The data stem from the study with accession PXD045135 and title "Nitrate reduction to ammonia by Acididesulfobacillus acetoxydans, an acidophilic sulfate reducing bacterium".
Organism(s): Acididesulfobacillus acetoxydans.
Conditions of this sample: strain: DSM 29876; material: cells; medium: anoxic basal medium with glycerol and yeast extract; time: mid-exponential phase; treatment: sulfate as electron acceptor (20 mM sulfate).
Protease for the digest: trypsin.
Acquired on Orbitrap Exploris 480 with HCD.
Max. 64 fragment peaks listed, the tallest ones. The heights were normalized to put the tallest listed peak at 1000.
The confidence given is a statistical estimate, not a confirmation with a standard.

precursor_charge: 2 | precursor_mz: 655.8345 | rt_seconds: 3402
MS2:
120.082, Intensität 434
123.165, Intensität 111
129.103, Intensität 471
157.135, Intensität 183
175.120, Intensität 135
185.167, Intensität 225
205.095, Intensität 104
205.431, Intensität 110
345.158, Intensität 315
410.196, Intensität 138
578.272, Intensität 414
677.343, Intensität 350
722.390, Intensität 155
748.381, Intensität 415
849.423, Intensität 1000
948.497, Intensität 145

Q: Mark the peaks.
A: {"y1": 175.120, "y6": 578.272, "y7": 677.343, "y8": 748.381, "y9": 849.423, "y10": 948.497, "b2": 205.095, "b4-H2O": 345.158, "imm F": 120.082}

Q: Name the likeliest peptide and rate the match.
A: {"FGGTVTAVSMGGAR": "99%"}

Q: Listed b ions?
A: b2.

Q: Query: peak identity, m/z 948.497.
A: m/z 948.497 represents y10, namely the last 10 residues (VTAVSMGGAR), charge 1+.